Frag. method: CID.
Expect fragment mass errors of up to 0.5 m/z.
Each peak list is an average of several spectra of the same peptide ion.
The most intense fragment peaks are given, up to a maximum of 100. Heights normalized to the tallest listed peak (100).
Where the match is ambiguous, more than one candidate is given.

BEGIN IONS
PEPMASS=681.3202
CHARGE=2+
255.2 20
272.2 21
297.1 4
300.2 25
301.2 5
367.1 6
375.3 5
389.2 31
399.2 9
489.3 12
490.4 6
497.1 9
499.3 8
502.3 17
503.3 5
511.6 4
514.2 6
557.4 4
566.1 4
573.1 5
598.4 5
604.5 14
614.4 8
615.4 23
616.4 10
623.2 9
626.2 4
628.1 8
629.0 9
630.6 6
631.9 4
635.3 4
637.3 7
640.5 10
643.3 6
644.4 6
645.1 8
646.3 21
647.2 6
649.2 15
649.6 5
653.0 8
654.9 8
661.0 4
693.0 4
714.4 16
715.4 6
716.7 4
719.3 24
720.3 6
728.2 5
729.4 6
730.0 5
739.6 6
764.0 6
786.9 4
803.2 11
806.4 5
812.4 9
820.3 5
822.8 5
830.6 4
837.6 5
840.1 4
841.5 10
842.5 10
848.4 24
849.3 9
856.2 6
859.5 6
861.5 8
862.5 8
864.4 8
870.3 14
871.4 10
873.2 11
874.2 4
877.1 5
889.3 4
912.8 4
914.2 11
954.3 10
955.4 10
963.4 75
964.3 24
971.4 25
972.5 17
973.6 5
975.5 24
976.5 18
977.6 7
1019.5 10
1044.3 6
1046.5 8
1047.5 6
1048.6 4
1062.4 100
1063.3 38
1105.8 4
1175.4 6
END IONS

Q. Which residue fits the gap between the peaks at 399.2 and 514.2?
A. The gap is 115.0, which matches aspartate (D), residue mass 115.0.

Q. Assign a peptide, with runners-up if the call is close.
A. WLVDEDDNSLR [99%]

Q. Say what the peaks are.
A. y3+ +SLR 375.3 | y4+ +N 489.3 | y6+ +DD 719.3 | y7+ +E 848.4 | y8+ +D 963.4 | y9+ +V 1062.4 | b2+ +WL 300.2 | b3+ +V 399.2 | b4+ +D 514.2 | b5+ +E 643.3 | a2+ 272.2 | a9+ 1046.5 | y6+ M+1 720.3 | y7+ M+1 849.3 | y8+ M+1 964.3 | y9+ M+1 1063.3